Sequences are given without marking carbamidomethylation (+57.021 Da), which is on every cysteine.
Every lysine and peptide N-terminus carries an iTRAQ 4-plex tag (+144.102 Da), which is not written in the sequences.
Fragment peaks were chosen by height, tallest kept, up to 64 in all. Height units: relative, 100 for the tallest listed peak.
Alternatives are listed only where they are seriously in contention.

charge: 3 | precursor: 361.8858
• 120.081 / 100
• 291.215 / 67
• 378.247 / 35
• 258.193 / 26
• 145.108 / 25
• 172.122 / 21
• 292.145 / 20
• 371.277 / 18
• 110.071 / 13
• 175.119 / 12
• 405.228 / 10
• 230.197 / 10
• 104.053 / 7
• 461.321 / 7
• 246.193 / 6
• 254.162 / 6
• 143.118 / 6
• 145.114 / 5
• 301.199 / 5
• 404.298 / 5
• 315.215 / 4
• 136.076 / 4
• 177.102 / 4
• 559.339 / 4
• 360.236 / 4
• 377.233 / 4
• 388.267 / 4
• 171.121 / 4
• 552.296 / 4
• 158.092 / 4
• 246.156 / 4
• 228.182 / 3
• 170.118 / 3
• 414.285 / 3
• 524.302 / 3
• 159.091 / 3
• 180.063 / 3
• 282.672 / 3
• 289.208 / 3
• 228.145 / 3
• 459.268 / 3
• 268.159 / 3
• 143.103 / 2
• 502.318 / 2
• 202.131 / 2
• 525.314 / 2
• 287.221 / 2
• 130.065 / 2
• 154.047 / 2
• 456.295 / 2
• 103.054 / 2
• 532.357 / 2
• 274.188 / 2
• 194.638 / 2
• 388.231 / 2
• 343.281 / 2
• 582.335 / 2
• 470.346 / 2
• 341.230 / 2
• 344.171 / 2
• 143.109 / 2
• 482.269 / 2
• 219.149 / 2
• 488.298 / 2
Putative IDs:
1. IIMGFSK	0.99
Modified residues: only the fixed ones; Molecular formula: C45[13C]6H86N10[15N]2O11S; Theoretical neutral mass: 1082.6402 Da; Error: -4.2 ppm; Backbone bonds with an ion: 6 of 6; Species: Mus musculus
Fragment ions:
104.05: immonium M
120.08: immonium F
145.11: tag ion
230.20: a1
258.19: b1
274.19: y1-NH3
291.22: y1
343.28: a2
360.24: y2-H2O
371.28: b2
378.25: y2
502.32: b3
525.31: y3
559.34: b4
582.34: y4

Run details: The sample was taken from Mus musculus. Conditions of this sample: material: sperm; itraq mix: Cmtm4 knockout and wild type. The protease here was trypsin. Spectra were acquired on Q Exactive.